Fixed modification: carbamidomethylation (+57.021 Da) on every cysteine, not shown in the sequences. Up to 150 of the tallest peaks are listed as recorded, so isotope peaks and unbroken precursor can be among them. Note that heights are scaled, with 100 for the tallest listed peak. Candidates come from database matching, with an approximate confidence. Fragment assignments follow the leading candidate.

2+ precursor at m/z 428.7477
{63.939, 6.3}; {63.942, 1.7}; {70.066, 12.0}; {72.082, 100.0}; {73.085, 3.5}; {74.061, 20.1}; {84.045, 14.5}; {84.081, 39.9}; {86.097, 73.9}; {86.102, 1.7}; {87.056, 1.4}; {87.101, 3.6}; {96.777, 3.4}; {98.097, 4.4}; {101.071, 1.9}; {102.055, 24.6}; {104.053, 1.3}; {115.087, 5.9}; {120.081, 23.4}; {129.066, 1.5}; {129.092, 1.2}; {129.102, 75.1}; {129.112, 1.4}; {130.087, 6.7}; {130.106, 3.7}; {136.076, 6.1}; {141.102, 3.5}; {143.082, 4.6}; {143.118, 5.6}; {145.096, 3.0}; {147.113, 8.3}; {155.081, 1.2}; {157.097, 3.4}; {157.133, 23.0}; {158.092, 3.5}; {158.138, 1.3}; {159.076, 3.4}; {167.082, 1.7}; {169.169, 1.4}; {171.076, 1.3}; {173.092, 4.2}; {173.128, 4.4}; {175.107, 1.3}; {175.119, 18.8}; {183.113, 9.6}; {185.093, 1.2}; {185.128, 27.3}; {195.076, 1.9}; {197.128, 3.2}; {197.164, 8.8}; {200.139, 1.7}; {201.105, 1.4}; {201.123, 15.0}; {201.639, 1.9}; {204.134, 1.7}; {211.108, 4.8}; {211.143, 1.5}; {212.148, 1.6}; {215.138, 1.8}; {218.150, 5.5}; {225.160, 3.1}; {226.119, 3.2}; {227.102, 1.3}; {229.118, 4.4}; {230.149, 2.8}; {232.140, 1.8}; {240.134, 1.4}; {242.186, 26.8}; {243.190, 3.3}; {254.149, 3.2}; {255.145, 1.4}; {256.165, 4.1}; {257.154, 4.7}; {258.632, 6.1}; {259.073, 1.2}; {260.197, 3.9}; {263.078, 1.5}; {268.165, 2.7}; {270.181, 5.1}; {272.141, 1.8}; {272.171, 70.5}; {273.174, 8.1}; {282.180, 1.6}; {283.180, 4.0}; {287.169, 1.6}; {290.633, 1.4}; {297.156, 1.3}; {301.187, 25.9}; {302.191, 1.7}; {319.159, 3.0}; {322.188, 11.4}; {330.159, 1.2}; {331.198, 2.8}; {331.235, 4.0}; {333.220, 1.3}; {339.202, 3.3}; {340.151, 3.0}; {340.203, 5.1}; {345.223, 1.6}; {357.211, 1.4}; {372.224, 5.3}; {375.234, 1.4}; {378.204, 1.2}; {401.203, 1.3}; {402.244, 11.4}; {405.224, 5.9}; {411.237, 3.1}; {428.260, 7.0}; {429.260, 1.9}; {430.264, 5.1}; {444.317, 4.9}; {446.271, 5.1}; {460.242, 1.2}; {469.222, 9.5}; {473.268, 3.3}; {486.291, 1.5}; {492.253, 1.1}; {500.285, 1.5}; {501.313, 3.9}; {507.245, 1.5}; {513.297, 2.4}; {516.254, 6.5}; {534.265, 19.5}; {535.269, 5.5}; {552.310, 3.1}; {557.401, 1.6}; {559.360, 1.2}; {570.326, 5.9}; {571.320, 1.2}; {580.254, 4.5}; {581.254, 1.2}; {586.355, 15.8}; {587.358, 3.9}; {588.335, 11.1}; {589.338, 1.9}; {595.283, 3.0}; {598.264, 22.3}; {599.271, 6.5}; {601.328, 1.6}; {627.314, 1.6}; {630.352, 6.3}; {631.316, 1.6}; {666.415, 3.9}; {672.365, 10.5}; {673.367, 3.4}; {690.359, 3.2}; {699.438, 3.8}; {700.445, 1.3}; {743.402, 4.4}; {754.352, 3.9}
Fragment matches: 175.12 y(1) +R, 272.17 y(2) +P, 500.29 y(4) +LD, 601.33 y(5) +T, 672.37 y(6) +A, 743.40 y(7) +A, 185.13 b(2) +LA, 256.17 b(3) +A, 357.21 b(4) +T, 158.09 y(1)-NH3, 255.15 y(2)-NH3, 339.20 b(4)-H2O, 157.13 a(2), 401.20 internal ATLD, 70.07 imm(P), 74.06 imm(T), 86.10 imm(L/I), 129.11 imm(R), 87.10 imm(L/I) isotope, 158.14 a(2) isotope, 273.17 y(2) isotope, 673.37 y(6) isotope
Peptide matches:
1. LAATLDPR 98%
Molecular formula: C37H65N11O12
Precursor mass error: -0.7 ppm
Bonds covered: 6 of 7
Order taken from the database: L5-D6
Likely co-fragmented peptide: KTTVTGVEM[+15.9949]FR, 3+, precursor 428.89. Ions: 230.15 b(2), 322.19 y(2), 331.20 b(3), 430.26 b(4), 469.22 y(3), 588.34 b(6), 598.26 y(4), 754.35 y(6)

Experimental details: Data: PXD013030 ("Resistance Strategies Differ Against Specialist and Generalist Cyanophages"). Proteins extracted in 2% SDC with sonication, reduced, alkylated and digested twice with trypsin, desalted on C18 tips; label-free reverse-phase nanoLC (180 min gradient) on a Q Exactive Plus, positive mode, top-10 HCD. Sample details: organism: Synechococcus; treatment: cyanophage infection. The protein sample was treated with trypsin for digestion. Fragmentation was carried out by HCD.